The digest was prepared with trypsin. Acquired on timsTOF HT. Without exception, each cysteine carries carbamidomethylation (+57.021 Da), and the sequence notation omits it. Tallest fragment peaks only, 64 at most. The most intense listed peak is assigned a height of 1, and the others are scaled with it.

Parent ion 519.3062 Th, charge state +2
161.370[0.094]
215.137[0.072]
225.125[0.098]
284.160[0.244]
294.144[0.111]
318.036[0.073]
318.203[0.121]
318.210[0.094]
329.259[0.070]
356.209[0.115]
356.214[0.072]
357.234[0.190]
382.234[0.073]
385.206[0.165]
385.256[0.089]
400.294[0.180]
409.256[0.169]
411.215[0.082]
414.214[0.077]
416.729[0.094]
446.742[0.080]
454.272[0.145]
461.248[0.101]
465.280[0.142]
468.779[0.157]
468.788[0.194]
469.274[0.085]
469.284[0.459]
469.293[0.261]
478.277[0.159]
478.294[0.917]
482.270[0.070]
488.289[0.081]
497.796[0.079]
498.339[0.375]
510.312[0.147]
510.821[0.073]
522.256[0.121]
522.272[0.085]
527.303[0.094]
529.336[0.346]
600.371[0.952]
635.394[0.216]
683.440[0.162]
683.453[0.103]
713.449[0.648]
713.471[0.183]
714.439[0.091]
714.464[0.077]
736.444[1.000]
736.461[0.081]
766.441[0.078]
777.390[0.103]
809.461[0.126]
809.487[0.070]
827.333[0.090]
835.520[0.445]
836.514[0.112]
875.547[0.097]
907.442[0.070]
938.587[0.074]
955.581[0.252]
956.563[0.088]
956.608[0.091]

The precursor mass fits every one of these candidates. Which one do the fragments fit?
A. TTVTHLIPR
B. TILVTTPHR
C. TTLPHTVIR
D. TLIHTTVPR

A
Number of matched b and y ions: 8 for A, 2 for B, 2 for C and 4 for D.

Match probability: 99%
Fragment ions: 385.26 = y3, 498.34 = y4, 635.39 = y5, 318.20 = y5 2+, 736.44 = y6, 835.52 = y7, 468.79 = y8 2+, 766.44 = b7, 409.26 = y7-H2O 2+, 284.16 = b3-H2O, 385.21 = b4-H2O, 522.27 = b5-H2O, 510.31 = parent-H2O 2+, 465.28 = internal THLI